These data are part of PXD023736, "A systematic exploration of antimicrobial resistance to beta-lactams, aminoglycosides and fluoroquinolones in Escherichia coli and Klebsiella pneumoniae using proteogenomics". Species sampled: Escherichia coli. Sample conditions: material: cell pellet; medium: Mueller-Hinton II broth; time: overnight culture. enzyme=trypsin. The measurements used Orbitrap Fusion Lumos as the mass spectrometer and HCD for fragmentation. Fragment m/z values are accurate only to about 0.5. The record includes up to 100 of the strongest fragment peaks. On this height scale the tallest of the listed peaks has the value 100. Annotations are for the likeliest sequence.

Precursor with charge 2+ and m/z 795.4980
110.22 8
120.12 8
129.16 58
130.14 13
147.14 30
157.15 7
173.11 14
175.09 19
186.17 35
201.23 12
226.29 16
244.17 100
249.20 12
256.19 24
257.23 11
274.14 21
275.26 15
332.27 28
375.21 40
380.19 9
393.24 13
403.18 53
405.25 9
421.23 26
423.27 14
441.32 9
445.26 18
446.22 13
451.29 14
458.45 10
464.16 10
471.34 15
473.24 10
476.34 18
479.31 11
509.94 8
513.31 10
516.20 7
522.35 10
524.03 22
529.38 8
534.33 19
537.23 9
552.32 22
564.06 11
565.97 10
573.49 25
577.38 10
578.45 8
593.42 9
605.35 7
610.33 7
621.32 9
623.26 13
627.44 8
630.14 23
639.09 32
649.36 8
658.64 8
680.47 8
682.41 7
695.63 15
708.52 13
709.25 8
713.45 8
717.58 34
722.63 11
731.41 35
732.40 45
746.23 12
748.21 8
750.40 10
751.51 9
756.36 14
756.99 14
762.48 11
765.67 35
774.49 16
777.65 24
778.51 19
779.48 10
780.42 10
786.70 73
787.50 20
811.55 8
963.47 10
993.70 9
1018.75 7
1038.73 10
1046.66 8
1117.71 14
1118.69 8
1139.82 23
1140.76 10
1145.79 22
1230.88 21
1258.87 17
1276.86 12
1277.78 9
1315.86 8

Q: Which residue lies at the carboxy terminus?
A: K, lysine.

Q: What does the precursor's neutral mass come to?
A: 1588.981 Da. Working: subtract the proton mass 1.00728 from the m/z, then multiply by 2.

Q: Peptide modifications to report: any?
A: No, none.

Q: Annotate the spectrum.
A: 147.14 y1 +K | 275.26 y2 +K | 332.27 y3 +G | 445.26 y4 +I | 811.55 y8 | 1038.73 y10 +AR | 1139.82 y11 +T | 1276.86 y12 +H | 639.09 y12 2+ | 695.63 y13 2+ +I | 746.23 y14 2+ +T | 201.23 b2 +VT | 451.29 b4 +IH | 552.32 b5 +T | 623.26 b6 +A | 1046.66 b10 | 1145.79 b11 +V | 1258.87 b12 +I | 1315.86 b13 +G | 658.64 b13 2+ | 129.16 y1-H2O | 534.33 b5-H2O | 605.35 b6-H2O | 762.48 b7-NH3 | 173.11 a2 | 423.27 a4 | 1018.75 a10 | 786.70 p-H2O 2+ | 110.22 imm H | 1140.76 y11 isotope | 1277.78 y12 isotope

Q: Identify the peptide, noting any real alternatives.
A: {"VTIHTARPGIVIGKK": "99%"}

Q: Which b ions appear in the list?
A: b2, b4, b5, b6, b10, b11, b12 and b13.